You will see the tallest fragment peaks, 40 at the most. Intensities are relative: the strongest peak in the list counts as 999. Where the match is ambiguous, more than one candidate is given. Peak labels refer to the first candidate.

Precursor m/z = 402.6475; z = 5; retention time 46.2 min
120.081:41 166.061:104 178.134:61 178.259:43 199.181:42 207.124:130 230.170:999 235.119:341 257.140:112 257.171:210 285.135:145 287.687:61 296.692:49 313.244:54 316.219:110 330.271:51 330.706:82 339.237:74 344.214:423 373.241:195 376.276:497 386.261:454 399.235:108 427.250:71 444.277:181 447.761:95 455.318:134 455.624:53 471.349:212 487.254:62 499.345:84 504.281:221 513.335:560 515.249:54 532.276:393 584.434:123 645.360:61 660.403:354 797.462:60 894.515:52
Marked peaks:
y1	376.276
y2	513.335
y2++	257.171
y3	660.403
y3++	330.706
y4	797.462
y4++	399.235
y5	894.515
y5++	447.761
y7+++	455.624
b1	344.214
b3	532.276
b4	645.360
b3-NH3	515.249
a1	316.219
a2	373.241
a3	504.281
internal PH-CO	207.124
internal PH	235.119
internal HF-CO	257.140
internal HF	285.135
internal K[TMT6plex]P	455.318
internal LK[TMT6plex]	471.349
internal ILK[TMT6plex]	584.434
Imm-F	120.081
cleaved tag	230.170
Proposed peptide: [TMT6plex]-NGMILK[TMT6plex]PHFHK[TMT6plex] (99%)
Modifications: a TMT 6/10/11-plex tag on the N-terminus, a TMT 6/10/11-plex tag on K6 and a TMT 6/10/11-plex tag on K11 | Molecular formula: C85[13C]12H156N21[15N]3O19S | Calculated mass: 2008.2013 Da | Precursor mass error: -0.1 ppm | Explained intensity: 81% | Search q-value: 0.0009

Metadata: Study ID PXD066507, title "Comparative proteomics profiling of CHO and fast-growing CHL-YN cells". In terms of species, the sample is from Cricetulus griseus. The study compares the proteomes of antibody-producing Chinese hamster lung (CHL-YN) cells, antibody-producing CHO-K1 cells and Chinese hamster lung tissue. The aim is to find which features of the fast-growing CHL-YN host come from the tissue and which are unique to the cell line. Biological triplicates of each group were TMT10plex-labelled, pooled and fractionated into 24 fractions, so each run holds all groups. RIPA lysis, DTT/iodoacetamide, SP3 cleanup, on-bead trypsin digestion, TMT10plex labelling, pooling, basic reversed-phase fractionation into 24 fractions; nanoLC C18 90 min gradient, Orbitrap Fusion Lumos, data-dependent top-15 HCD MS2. The sample: tmt channels: CHO-K1-IgG cells, CHL-YN-IgG cells, lung tissue (triplicates); fraction: 23. Digest: trypsin. Instrument: Orbitrap Fusion Lumos; fragmentation: HCD.